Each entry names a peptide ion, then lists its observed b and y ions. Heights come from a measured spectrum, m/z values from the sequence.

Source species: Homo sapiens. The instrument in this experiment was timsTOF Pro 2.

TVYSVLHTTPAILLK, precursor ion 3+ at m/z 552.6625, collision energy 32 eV
486.365,98 = y4
497.308,261 = y9(2+)
553.850,257 = y10(2+)
603.384,435 = y11(2+)
646.900,363 = y12(2+)
654.455,238 = y6
663.371,189 = b6
728.432,999 = y13(2+)
755.503,201 = y7
800.430,223 = b7
856.550,363 = y8
993.609,166 = y9
1002.525,182 = b9
1106.693,151 = y10

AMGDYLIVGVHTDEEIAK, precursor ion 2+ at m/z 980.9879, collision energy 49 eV
375.133,999 = b4
538.197,506 = b5
589.319,391 = y5
651.281,614 = b6
704.346,810 = y6
764.365,736 = b7
805.394,688 = y7
863.433,466 = b8
920.455,378 = b9
942.453,472 = y8
1019.523,493 = b10
1041.521,283 = y9
1098.543,216 = y10
1156.582,270 = b11
1197.611,479 = y11
1310.695,297 = y12
1423.779,304 = y13
1586.842,230 = y14

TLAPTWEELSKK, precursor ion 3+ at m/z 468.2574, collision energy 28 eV
362.240,539 = y3
475.324,602 = y4
559.298,617 = y9(2+)
594.817,659 = y10(2+)
604.366,574 = y5
733.409,999 = y6
919.488,524 = y7
1020.536,567 = y8
1117.589,347 = y9

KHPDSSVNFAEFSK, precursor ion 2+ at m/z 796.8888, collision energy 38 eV
266.161,999 = b2
478.241,175 = b4
510.256,412 = y4
581.293,182 = y5
652.305,169 = b6
728.361,729 = y6
842.404,61 = y7
1012.485,419 = b9
1083.522,310 = b10
1115.537,466 = y10
1212.564,810 = b11
1230.564,419 = y11
1327.616,412 = y12

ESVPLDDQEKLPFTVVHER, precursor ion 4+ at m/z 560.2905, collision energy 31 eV
304.162,286 = y2
441.220,426 = y3
492.767,999 = y8(2+)
540.289,490 = y4
549.309,420 = y9(2+)
613.356,134 = y10(2+)
639.357,560 = y5
740.405,312 = y6
741.907,579 = y12(2+)
756.341,210 = b7
799.420,146 = y13(2+)
849.933,57 = b15(2+)
856.934,623 = y14(2+)
887.473,528 = y7
962.002,484 = y16(2+)
984.526,165 = y8
1097.610,261 = y9

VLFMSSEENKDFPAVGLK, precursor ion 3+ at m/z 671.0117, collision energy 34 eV
213.160,695 = b2
317.218,767 = y3
416.287,673 = y4
487.324,333 = y5
584.377,521 = y6
609.330,999 = y11(2+)
717.367,637 = y13(2+)
731.445,572 = y7
760.883,680 = y14(2+)
826.403,847 = y15(2+)
846.472,543 = y8
899.938,753 = y16(2+)
956.480,485 = y17(2+)
1217.652,572 = y11
1280.583,463 = b11
1651.800,145 = y15

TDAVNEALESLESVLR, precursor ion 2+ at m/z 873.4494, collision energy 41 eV
387.187,999 = b4
474.303,747 = y4
501.230,654 = b5
603.346,112 = y5
630.273,448 = b6
701.310,448 = b7
716.430,868 = y6
803.462,784 = y7
932.505,448 = y8
943.437,476 = b9
1045.589,430 = y9
1116.626,290 = y10
1359.711,588 = y12

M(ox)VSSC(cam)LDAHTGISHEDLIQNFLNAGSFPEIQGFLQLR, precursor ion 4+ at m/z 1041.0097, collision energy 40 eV
288.203,934 = y2
416.262,583 = y3
431.251,980 = y7(2+)
529.346,990 = y4
588.245,953 = b11(2+)
600.840,906 = y10(2+)
674.375,823 = y11(2+)
676.414,314 = y5
694.290,240 = b6
733.436,426 = y6
746.401,925 = y13(2+)
781.920,870 = y14(2+)
809.317,666 = b7
838.941,204 = y15(2+)
861.494,555 = y7
895.483,888 = y16(2+)
935.409,934 = b17(2+)
974.578,666 = y8
991.951,759 = b18(2+)
1017.413,611 = b9
1103.621,361 = y9
1113.002,583 = b20(2+)
1186.536,740 = b21(2+)
1200.674,999 = y10
1243.078,731 = b22(2+)
1300.099,555 = b23(2+)
1335.618,666 = b24(2+)
1347.742,305 = y11
1407.645,870 = b26(2+)
1434.774,333 = y12
1491.795,361 = y13
1493.775,389 = y26(2+)
1676.875,638 = y15

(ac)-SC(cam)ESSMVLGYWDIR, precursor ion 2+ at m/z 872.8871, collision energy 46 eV
288.203,289 = y2
290.081,462 = b2
403.230,256 = y3
419.123,357 = b3
506.155,298 = b4
589.309,149 = y4
593.187,399 = b5
724.228,110 = b6
752.373,177 = y5
809.394,999 = y6
823.296,173 = b7
922.478,421 = y7
936.380,81 = b8
1021.547,350 = y8
1152.587,171 = y9
1239.619,136 = y10
1326.651,177 = y11
1455.694,123 = y12

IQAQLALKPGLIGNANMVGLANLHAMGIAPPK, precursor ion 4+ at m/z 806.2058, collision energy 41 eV
242.150,518 = b2
244.166,392 = y2
313.187,541 = b3
341.218,820 = y3
357.204,505 = y7(2+)
412.255,577 = y4
433.777,113 = b8(2+)
441.246,541 = b4
482.303,59 = b9(2+)
510.814,500 = b10(2+)
554.330,321 = b5
567.356,523 = b11(2+)
574.816,666 = y11(2+)
582.361,434 = y6
610.334,333 = y12(2+)
625.367,297 = b6
652.408,291 = b13(2+)
666.876,452 = y13(2+)
695.387,511 = y14(2+)
709.430,280 = b14(2+)
713.401,274 = y7
738.451,309 = b7
744.921,892 = y15(2+)
744.948,274 = b15(2+)
784.439,250 = y8
810.442,999 = y16(2+)
866.546,399 = b8
867.463,505 = y17(2+)
867.490,226 = b17(2+)
902.982,577 = y18(2+)
921.497,690 = y9
960.003,387 = y19(2+)
988.514,690 = y20(2+)
1034.582,220 = y10
1037.596,309 = b21(2+)
1045.056,565 = y21(2+)
1101.598,595 = y22(2+)
1133.704,107 = b11
1148.625,321 = y11
1178.635,220 = y24(2+)
1219.662,262 = y12
1242.682,541 = y25(2+)
1246.788,232 = b12
1299.225,559 = y26(2+)
1303.810,410 = b13
1320.727,268 = b26(2+)
1349.238,327 = b27(2+)
1389.767,131 = y14
1391.285,291 = y28(2+)
1488.836,54 = y15

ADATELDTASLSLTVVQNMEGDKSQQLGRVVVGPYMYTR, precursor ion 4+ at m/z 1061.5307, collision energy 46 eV
592.810,999 = y10(2+)
716.310,544 = b7
817.357,655 = b8
1085.545,477 = y9
1184.613,533 = y10
1207.601,666 = y21(2+)
1288.627,255 = b13
1340.714,289 = y11

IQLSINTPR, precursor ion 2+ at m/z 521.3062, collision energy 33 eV
242.150,999 = b2
355.234,408 = b3
669.393,300 = b6
687.378,482 = y6
800.462,191 = y7
867.493,326 = b8
928.521,239 = y8

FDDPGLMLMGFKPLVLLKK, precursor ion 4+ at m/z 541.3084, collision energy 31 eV
138.108,79 = y2(2+)
263.103,999 = b2
378.130,368 = b3
501.376,500 = y4
637.407,342 = y11(2+)
645.288,666 = b6
831.425,96 = b15(2+)
889.412,552 = b8
1085.745,491 = y9